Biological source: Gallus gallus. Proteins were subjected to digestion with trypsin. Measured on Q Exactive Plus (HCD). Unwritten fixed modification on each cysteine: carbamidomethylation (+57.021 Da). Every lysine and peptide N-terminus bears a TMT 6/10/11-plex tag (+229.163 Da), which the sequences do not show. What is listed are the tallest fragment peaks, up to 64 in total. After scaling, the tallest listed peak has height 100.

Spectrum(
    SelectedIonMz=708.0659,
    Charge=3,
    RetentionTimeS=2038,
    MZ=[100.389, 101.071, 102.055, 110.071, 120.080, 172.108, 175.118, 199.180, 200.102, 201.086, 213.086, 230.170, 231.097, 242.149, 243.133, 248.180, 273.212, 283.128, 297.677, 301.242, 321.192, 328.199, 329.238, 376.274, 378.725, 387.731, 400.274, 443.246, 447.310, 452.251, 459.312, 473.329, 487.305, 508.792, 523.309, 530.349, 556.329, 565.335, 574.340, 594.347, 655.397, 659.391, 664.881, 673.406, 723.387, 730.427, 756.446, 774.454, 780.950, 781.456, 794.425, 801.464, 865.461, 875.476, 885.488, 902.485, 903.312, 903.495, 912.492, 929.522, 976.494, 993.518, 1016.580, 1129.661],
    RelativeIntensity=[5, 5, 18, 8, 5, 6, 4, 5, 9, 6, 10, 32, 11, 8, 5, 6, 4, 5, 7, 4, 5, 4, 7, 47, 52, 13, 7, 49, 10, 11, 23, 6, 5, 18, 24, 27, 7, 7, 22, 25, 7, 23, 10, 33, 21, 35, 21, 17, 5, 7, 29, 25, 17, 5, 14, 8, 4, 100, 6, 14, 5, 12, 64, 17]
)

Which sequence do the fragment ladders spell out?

Precursor m/z = 708.0659, charge = 3+, neutral mass = 2121.176 Da.

The y-ion series, read from the C-terminus, with a start of 19.018 (water plus a proton):
y1 376.274: +357.256 = K(+229.16)
y2 523.309: +147.035 = M(+15.99)
y3 594.347: +71.038 = A
y4 723.387: +129.040 = E
y5 794.425: +71.038 = A
y6 865.461: +71.036 = A
y7 993.518: +128.057 = Q
From the last y ion to the intact peptide (MH+): 1128.67 = a stretch of undetermined residues

b ladder (N-terminus first), start = proton (1.007):
b1 329.238: +328.231 = V with the terminal +229.16
b2 400.274: +71.036 = A
b3 487.305: +87.031 = S
b4 574.340: +87.035 = S
b5 673.406: +99.066 = V
b6 774.454: +101.048 = T
b7 903.495: +129.041 = E
b8 1016.580: +113.085 = L/I
b9 1129.661: +113.081 = L/I

Assigned peptide VASSVTELIQAAEAM(ox)K, theoretical mass 2121.176 Da. The masses do not tell L from I, so that choice is not read from the ladders.

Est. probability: 99%
Fragment ions: b7 (903.495) | b8 (1016.580) | internal-VTEL (443.246) | y1 (376.274) | y5-CH4SO (730.427) | b5 (673.406) | whole tag (230.170) | y5 (794.425) | y3-CH4SO (530.349) | y3 (594.347) | y6-CH4SO (801.464) | y2 (523.309) | a3 (459.312) | y4-CH4SO (659.391) | b4 (574.340) | b6-H2O (756.446) | y4 (723.387) | immonium E (102.055) | b9 (1129.661) | b6 (774.454) | y6 (865.461) | b7-H2O (885.488) | y7-CH4SO (929.522) | y7 (993.518) | internal-TE (231.097) | internal-TE-H2O (213.086) | internal-QA (200.102) | internal-IQ (242.149) | b5-H2O (655.397) | b4-H2O (556.329) | b2 (400.274) | b1 (329.238) | y3²⁺ (297.677) | internal-QA-CO (172.108) | internal-AE (201.086) | internal-EL (243.133) | y7-NH3 (976.494) | immonium Q (101.071) | b3 (487.305) | a1 (301.242)